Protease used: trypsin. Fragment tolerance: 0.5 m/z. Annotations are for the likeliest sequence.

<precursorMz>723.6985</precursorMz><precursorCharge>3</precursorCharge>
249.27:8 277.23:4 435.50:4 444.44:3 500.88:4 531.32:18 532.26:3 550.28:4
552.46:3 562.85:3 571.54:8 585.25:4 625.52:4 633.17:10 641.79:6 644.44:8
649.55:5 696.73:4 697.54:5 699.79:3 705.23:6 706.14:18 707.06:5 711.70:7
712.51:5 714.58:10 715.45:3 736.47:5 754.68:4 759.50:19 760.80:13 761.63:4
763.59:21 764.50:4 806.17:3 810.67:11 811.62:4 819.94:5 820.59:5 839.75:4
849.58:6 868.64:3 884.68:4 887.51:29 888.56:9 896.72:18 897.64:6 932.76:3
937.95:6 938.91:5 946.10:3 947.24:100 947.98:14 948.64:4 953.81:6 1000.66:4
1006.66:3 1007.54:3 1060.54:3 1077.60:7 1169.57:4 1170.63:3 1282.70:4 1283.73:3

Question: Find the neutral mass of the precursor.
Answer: Neutral mass = 3 × (m/z − 1.00728) = 2168.074 Da.

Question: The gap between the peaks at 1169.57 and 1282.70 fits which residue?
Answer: Gap: 113.13 | Match: leucine or isoleucine (L/I) | Residue mass: 113.08

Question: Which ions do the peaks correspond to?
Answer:
* 531.32 = y4
* 644.44 = y5 +I
* 759.50 = y6 +D
* 887.51 = y7 +Q
* 1000.66 = y8 +L
* 760.80 = y12^2+
* 810.67 = y13^2+ +V
* 896.72 = y15^2+ +GD
* 947.24 = y16^2+ +T
* 277.23 = b2 +YI
* 550.28 = b5 +TGD
* 649.55 = b6 +V
* 1006.66 = b9 +DKN
* 1169.57 = b10 +Y
* 1282.70 = b11 +L
* 706.14 = b12^2+ +Q
* 763.59 = b13^2+ +D
* 819.94 = b14^2+ +I
* 884.68 = b15^2+ +E
* 249.27 = a2
* 888.56 = y7 13C
* 1170.63 = b10 13C
* 1283.73 = b11 13C

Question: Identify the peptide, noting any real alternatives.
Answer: YITGDVDKNYLQDIENLR
Match confidence: firm
Alternatives: none close